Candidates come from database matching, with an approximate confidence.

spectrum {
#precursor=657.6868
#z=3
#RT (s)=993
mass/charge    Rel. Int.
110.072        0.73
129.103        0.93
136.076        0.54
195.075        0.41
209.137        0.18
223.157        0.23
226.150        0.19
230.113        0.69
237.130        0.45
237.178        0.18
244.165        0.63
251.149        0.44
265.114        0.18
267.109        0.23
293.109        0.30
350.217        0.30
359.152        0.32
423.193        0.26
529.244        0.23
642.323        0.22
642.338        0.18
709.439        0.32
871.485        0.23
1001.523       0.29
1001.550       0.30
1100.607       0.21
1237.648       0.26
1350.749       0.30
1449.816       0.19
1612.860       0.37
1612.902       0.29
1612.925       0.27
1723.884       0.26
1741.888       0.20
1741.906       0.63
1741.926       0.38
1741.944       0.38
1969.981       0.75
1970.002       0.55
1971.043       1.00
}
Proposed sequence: TQEYVLHVYEHLSKPK
Estimated probability: 99%
Other candidates: n/a
Calculated mass: 1970.0262 Da
Mass error: +6.3 ppm
Intensity explained: 55%
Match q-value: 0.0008
Organism: Homo sapiens
Order not fixed by the main ion series: T1-Q2, Y9-E10, H11-K14, P15-K16
Fragment assignments:
mz,ion
244.165,y2
709.439,y6
1001.550,y8
1100.607,y9
1237.648,y10
1350.749,y11
1449.816,y12
1612.902,y13
1741.926,y14
871.485,y14++
230.113,b2
359.152,b3
129.103,y1-H2O
226.150,y2-H2O
1723.884,y14-H2O
1971.043,precursor
350.217,int. VLH
529.244,int. HVYE
110.072,H immonium
136.076,Y immonium

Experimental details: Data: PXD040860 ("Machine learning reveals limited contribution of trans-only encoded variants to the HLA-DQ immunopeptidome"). Taxon: Homo sapiens. Recorded for this sample: run type: fraction series; strain: IHW09100; material: HLA-homozygous B lymphoblastoid cells; medium: RPMI with 15% fetal bovine serum and sodium pyruvate; extract: HLA-DQ-bound peptides (SPVL3 antibody affinity eluate); fraction: RP-HPLC fraction 21. Was there a digestion step? No, the peptides were measured without protease treatment. The mass spectrometer used for acquisition was TripleTOF 5600.